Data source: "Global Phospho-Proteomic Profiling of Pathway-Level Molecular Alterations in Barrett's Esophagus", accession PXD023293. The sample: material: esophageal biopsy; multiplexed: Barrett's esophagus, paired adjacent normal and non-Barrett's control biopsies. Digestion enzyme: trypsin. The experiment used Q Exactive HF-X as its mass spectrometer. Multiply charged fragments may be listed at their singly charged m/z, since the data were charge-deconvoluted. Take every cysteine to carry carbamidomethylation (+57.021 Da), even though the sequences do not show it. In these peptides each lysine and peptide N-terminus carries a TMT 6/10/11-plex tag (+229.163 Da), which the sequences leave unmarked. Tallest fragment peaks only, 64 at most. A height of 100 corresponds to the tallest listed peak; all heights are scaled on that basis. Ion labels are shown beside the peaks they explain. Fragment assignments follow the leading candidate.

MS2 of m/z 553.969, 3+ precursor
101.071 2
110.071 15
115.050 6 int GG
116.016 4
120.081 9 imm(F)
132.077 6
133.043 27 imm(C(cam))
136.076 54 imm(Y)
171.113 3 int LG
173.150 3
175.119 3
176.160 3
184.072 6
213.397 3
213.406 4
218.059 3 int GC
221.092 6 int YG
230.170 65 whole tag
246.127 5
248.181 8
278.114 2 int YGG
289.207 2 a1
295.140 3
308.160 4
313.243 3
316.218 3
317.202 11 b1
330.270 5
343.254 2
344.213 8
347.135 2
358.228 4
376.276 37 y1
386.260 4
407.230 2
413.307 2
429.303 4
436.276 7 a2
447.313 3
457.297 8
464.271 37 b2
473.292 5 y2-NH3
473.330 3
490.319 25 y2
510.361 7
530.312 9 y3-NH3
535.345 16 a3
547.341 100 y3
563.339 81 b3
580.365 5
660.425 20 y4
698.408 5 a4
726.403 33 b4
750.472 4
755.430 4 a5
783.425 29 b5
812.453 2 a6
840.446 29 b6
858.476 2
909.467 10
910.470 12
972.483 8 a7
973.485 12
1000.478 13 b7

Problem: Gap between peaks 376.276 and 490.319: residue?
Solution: Gap 114.043: asparagine (N), residue mass 114.043.

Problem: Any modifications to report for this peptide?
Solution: Nope.

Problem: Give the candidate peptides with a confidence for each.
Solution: SFVYGGCLGNK
Certainty: very high, 99%

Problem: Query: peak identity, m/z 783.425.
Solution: The peak at m/z 783.425 comes from b5, that is, the first 5 residues (SFVYG), charge 1+.

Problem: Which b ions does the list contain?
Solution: b1, b2, b3, b4, b5, b6 and b7.